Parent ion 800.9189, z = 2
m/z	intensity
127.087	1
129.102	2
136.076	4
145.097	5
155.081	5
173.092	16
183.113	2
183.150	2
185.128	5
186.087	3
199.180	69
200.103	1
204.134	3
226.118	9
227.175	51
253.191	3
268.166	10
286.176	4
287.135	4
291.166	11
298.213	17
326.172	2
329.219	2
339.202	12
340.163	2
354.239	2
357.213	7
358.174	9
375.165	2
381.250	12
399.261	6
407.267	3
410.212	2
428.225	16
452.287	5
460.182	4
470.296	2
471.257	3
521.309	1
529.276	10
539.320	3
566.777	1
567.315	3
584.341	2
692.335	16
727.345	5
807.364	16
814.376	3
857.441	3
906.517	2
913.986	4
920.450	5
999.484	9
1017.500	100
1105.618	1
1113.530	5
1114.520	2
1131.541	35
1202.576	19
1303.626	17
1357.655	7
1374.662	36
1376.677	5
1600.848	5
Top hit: IIATANPIDYTHSGK
ID confidence: confident, 99%
Runners-up: -
Molecular formula: C71H113N19O23
Error: -1.5 ppm
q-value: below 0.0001
From protein: Putative Mg-chelatase subunit (NVIE_008220, A0A060HIB4)
Location: 281-295
Precursor neutral mass: 1599.823 Da
Order not fixed by the main ion series: G14-K15
Peak annotations:
mz,ion
129.102,y1-H2O+
136.076,Imm-Y
145.097,AT-CO internal
155.081,AT-H2O internal
173.092,AT internal
185.128,IA internal
186.087,AN internal
199.180,a2+
204.134,y2+
227.175,b2+
268.166,IAT-H2O internal
286.176,IAT internal
287.135,TAN internal
291.166,y3+
298.213,b3+
326.172,PID internal
357.213,IATA internal
358.174,ATAN internal
381.250,b4-H2O+
399.261,b4+
410.212,y4-H2O+
428.225,y4+
452.287,b5-H2O+
470.296,b5+
529.276,y5+
567.315,b6-NH3+
584.341,b6+
692.335,y6+
727.345,PIDYTH internal
807.364,y7+
920.450,y8+
999.484,y9-H2O+
1017.500,y9+
1113.530,y10-H2O+
1114.520,y10-NH3+
1131.541,y10+
1202.576,y11+
1303.626,y12+
1374.662,y13+

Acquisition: The sample under study is from Nitrososphaera viennensis EN76. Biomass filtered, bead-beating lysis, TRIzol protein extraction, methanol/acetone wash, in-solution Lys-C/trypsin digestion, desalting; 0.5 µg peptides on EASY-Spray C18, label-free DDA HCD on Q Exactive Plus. Recorded for this sample: strain: EN76; material: cells; treatment: copper limitation (TETA chelator); time: 13 days; extract: TRIzol protein extract. The protein sample was treated with trypsin for digestion. Instrument = Q Exactive Plus. These are deconvoluted peaks, so an ion of higher charge, the precursor included, can appear at its 1+ m/z.